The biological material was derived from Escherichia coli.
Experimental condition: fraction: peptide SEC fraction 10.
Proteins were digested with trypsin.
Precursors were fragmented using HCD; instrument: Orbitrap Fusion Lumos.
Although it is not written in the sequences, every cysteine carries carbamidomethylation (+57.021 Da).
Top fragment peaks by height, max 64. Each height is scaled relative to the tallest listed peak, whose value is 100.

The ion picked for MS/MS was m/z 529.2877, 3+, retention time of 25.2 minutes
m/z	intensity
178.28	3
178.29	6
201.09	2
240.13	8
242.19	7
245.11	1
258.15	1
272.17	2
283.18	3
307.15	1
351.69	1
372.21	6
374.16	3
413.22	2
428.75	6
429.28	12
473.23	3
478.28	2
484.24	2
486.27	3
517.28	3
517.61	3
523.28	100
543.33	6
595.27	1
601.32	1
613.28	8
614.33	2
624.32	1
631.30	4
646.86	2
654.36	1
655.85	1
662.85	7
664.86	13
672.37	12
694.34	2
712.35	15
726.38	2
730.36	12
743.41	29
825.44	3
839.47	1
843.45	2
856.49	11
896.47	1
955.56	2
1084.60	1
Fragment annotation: 429.28: y_4, 543.33: y_5 +N, 272.17: y_5^2, 672.37: y_6 +E, 743.41: y_7 +A, 372.21: y_7^2, 856.49: y_8 +I, 428.75: y_8^2, 955.56: y_9 +V, 478.28: y_9^2, 1084.60: y_10 +E, 614.33: y_11^2 +E(me), 664.86: y_12^2 +T, 486.27: y_13^3 +K, 258.15: b_2 +EK, 631.30: b_5 +TE(me)E, 730.36: b_6 +V, 843.45: b_7 +I, 654.36: y_6-18, 726.38: y_7-17, 839.47: y_8-17, 655.85: y_12-18^2, 240.13: b_2-18, 484.24: b_4-18, 613.28: b_5-18, 307.15: b_5-18^2, 712.35: b_6-18, 825.44: b_7-18, 413.22: b_7-18^2, 896.47: b_8-18, 523.28: p-18^3, 201.09: int(AE), 245.11: int(TE(me)), 283.18: int(PGK), 374.16: int(TE(me)E), 473.23: int(TE(me)EV)
Sequences that fit:
1. EKTE(me)EVIAENPGKK [high, 90%]
PTMs: methylation on E4
Molecular formula: C68H116N18O25
Calculated monoisotopic mass: 1584.8359 Da
Cleavages seen: 10 of 13
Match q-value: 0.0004
Order not shown by the fragments: P11-K14